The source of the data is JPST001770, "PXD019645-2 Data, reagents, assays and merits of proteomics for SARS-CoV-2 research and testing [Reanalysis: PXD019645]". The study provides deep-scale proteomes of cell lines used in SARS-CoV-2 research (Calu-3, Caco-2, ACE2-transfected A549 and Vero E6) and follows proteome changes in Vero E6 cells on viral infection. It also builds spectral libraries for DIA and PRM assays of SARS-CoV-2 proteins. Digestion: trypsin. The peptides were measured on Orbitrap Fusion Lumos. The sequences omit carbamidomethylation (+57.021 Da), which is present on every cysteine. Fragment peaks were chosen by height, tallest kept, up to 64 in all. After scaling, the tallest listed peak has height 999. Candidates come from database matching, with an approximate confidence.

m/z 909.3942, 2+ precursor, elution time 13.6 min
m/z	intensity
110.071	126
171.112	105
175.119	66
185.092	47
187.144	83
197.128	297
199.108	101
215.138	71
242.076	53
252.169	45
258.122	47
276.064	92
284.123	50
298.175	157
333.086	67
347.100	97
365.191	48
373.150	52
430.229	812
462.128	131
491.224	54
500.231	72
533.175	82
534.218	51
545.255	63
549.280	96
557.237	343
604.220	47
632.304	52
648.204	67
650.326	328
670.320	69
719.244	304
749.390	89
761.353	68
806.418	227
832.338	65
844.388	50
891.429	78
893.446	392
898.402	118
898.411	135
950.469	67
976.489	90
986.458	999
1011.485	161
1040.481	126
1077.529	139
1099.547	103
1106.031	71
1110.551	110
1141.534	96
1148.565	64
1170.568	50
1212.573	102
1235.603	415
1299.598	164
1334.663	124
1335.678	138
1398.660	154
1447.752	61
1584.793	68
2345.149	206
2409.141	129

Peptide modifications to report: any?
No, there is none to report.

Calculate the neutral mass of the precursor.
Take the m/z, subtract 1.00728, multiply what remains by 2, and you get 1816.774 Da.

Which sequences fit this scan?
DCGEWAIPGGMVDPGEK
P(correct): 99%
Also possible: none

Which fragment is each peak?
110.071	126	?
171.112	105	?
175.119	66	?
185.092	47	?
187.144	83	?
197.128	297	?
199.108	101	?
215.138	71	?
242.076	53	?
252.169	45	?
258.122	47	?
276.064	92	b(2)+
284.123	50	int(PGE)
298.175	157	?
333.086	67	b(3)+
347.100	97	int(CGE)
365.191	48	?
373.150	52	int(GEW)
430.229	812	y(4)+
462.128	131	b(4)+
491.224	54	?
500.231	72	?
533.175	82	?
534.218	51	?
545.255	63	y(5)+
549.280	96	?
557.237	343	int(PGGMVD)
604.220	47	?
632.304	52	?
648.204	67	b(5)+
650.326	328	?
670.320	69	y(13)-NH3++
719.244	304	b(6)+
749.390	89	?
761.353	68	?
806.418	227	?
832.338	65	?
844.388	50	?
891.429	78	?
893.446	392	?
898.402	118	?
898.411	135	?
950.469	67	?
976.489	90	?
986.458	999	y(10)+
1011.485	161	?
1040.481	126	?
1077.529	139	?
1099.547	103	y(11)+
1106.031	71	?
1110.551	110	?
1141.534	96	?
1148.565	64	?
1170.568	50	y(12)+
1212.573	102	?
1235.603	415	?
1299.598	164	?
1334.663	124	?
1335.678	138	?
1398.660	154	?
1447.752	61	?
1584.793	68	?
2345.149	206	?
2409.141	129	?